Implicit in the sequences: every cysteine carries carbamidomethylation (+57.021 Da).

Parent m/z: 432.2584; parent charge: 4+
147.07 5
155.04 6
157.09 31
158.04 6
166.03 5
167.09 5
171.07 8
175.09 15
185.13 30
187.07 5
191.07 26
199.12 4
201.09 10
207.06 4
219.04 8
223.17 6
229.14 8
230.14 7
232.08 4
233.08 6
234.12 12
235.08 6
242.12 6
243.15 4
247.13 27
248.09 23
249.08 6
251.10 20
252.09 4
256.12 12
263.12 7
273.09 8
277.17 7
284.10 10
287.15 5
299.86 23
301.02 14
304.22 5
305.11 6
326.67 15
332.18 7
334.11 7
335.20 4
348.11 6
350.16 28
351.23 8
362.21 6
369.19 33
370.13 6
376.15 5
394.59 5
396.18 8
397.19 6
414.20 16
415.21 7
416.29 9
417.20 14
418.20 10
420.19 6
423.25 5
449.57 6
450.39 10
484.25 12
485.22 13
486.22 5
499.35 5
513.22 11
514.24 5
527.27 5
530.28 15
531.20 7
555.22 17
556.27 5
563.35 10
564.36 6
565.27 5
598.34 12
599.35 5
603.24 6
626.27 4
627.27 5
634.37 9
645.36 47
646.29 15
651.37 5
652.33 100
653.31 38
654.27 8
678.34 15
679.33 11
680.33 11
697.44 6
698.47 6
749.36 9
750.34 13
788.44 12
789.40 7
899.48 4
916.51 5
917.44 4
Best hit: VLHYLAIQK(+8)PADLAR(+10)
Est. probability: 0.99
Also possible: none
Modified residues: a heavy SILAC label on K9 and a heavy SILAC label on R15
Molecular formula: C67[13C]12H130N16[15N]6O20
Precursor error: -0.7 ppm
Organism: Homo sapiens
Stretches of unproven order: V1-H3, A14-R15
Ions assigned:
- 185.13: y(1) or a(2)
- 256.12: y(2)
- 326.67: y(6)^2
- 332.18: b(3)-H2O
- 350.16: b(3)
- 369.19: y(3)
- 370.13: y(3) M+1
- 484.25: y(4)
- 513.22: b(4)
- 514.24: b(4) M+1
- 555.22: y(5)
- 556.27: y(5) M+1
- 598.34: a(5) or y(11)-H2O^2
- 626.27: b(5)
- 652.33: y(6)
- 653.31: y(6) M+1
- 697.44: b(6)
- 788.44: y(7)
- 789.40: y(7) M+1
- 916.51: y(8)

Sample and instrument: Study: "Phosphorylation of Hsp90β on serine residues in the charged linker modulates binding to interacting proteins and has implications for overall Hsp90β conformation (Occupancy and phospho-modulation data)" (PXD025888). This sample is of Homo sapiens origin. Mass spectrometer used: Orbitrap Fusion. Fragments were measured at unit resolution, so match them within 0.5 m/z.